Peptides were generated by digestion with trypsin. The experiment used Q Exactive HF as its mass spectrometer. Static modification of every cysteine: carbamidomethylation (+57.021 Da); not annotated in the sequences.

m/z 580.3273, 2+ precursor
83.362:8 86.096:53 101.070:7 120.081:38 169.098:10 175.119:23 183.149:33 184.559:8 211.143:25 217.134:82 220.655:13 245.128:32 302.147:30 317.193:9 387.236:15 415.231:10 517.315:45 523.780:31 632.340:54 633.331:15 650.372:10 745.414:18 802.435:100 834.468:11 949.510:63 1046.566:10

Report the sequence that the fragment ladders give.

Precursor record: m/z 580.3273 | charge 2+ | neutral mass 1158.640 Da.

y ladder (C-terminus first), start = water + proton (19.018):
y1 175.119: +156.101 = R
y3 317.193: +142.074 = perhaps A + A
y5 517.315: +200.122 = a gap that could be L/I + S, or T + V
y6 632.340: +115.025 = D
y7 745.414: +113.074 = L/I
y8 802.435: +57.021 = G
y9 949.510: +147.075 = F
y10 1046.566: +97.056 = P
Delta mass, final y ion to intact peptide (MH+): 113.08 = L/I

The b series goes from the N-terminus, and its starting value is a proton (1.007):
b2 211.143: +210.136 = a gap that could be L/I + P
b4 415.231: +204.088 = a gap that could be F + G

The steps fix LPFGLD(200.122 Da)(142.074 Da)R, where a mass stands for residues that they leave open. I and L are not distinguished.

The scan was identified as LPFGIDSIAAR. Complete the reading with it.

200.122 Da is SI, whose residues add up to 200.116.
142.074 Da is AA, whose residues add up to 142.074.
Whole peptide: calculated 1158.640 Da, measured 1158.640.

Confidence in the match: 99%
Ion assignments:
- y8, 802.435
- internal PF-CO, 217.134
- y9, 949.510
- y6, 632.340
- imm. L/I, 86.096
- y5, 517.315
- imm. F, 120.081
- a2, 183.149
- internal PF, 245.128
- y10 2+, 523.780
- internal PFG, 302.147
- b2, 211.143
- y1, 175.119
- y7, 745.414
- a4, 387.236
- y10, 1046.566
- b4, 415.231
- y3, 317.193